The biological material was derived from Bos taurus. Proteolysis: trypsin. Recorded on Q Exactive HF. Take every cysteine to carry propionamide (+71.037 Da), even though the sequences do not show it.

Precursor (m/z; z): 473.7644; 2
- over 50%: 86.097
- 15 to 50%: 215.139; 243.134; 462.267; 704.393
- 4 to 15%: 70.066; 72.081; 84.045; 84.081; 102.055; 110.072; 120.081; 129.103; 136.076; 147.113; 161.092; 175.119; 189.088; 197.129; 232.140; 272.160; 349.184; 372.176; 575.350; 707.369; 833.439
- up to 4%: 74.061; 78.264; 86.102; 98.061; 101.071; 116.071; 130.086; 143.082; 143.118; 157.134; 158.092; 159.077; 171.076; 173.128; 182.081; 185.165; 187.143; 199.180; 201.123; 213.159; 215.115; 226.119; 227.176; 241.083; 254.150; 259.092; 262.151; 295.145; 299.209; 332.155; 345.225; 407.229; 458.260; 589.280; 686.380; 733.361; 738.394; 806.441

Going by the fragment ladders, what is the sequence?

The precursor ion (m/z 473.7644, charge 2+) has a neutral mass of 945.514 Da.

y ions read from the C-terminal end; the starting point is water plus a proton (19.018):
y1 175.119: +156.101 = R
y2 262.151: +87.032 = S
y3 349.184: +87.033 = S
y4 462.267: +113.083 = L/I
y5 575.350: +113.083 = L/I
y6 704.393: +129.043 = E
y7 833.439: +129.046 = E
The last y ion falls 113.08 short of MH+, which corresponds to L/I

b ladder as read from the N-terminus, with a proton (1.007) as the base:
b2 243.134: +242.127 = a gap that fits E + L/I, or K + N (order open)
b3 372.176: +129.042 = E

The peptide comes out as LEELLSSR, calculated mass 945.513 Da. The ladders do not distinguish L from I.

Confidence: 0.99
Identified fragments: {"84.045": "E-H2O immonium", "86.097": "L/I immonium", "102.055": "E immonium", "158.092": "y1-NH3", "173.128": "int(LS-CO)", "175.119": "y1", "199.180": "int(LL-CO)", "201.123": "int(LS)", "215.139": "a2", "227.176": "int(LL)", "241.083": "int(EE-H2O)", "243.134": "b2", "259.092": "int(EE)", "262.151": "y2", "332.155": "y3-NH3", "349.184": "y3", "372.176": "b3", "462.267": "y4", "575.350": "y5", "686.380": "y6-H2O", "704.393": "y6", "833.439": "y7"}